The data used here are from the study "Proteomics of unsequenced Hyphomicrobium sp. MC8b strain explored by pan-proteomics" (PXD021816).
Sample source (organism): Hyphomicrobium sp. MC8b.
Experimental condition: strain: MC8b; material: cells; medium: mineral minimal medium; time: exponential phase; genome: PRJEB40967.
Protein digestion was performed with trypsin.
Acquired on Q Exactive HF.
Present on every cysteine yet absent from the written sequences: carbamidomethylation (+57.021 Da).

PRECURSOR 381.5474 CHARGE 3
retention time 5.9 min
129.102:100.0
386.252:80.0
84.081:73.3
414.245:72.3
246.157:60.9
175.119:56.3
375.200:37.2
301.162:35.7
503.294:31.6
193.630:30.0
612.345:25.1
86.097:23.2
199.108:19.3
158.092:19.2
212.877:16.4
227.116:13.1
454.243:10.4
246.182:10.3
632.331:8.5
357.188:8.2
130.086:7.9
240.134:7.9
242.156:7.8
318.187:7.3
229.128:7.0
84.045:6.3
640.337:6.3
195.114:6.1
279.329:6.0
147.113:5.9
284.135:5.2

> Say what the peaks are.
[(386.252, "a4"), (84.081, "immonium K-NH3"), (414.245, "b4"), (246.157, "y2"), (175.119, "y1"), (375.200, "y3"), (301.162, "b3"), (503.294, "y4"), (612.345, "a6"), (86.097, "immonium L/I"), (158.092, "y1-NH3"), (227.116, "b2-NH3"), (632.331, "y5"), (357.188, "y3-H2O"), (229.128, "y2-NH3"), (84.045, "immonium E-H2O"), (640.337, "b6"), (284.135, "b3-NH3")]

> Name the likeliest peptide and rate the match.
SRGIPEKEAR
ID confidence: 99%

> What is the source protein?
Iron-regulated ABC transporter permease protein SufD (SAMN04488557_0946, A0A1I7N0M5, Hyphomicrobium facile), residues 398 to 407.